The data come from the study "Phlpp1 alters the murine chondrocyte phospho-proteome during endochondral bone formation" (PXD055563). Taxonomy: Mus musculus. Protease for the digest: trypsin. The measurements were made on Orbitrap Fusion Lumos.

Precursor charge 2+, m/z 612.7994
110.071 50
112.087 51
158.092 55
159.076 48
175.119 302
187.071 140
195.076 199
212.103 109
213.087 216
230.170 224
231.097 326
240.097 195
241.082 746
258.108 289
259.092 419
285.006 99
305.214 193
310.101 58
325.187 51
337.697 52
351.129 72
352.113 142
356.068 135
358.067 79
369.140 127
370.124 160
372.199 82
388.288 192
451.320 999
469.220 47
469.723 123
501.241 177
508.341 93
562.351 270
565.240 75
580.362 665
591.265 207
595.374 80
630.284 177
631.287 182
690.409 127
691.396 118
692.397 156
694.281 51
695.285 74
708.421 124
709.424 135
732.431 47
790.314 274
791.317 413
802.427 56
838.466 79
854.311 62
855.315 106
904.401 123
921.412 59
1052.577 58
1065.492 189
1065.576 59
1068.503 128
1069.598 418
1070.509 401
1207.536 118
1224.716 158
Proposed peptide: EEEEQEK[TMTpro]
P(correct): 95%
PTMs: a TMTpro tag on K7 | Elemental formula: C44[13C]7H82N10[15N]2O22 | Calculated mass: 1223.5842 Da | Share of listed intensity explained: 36% | Cleavages seen: 4 of 6 | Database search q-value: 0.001 | Taxon: Mus musculus | Residues whose order the peaks leave open: none
Identified fragments: a2 at 231.097, b2-H2O at 241.082, b2 at 259.092, whole tag at 305.214, b3-H2O at 370.124, y1 at 451.320, y2-H2O at 562.351, y2 at 580.362, y3-H2O at 690.409, y3-NH3 at 691.396, y3 at 708.421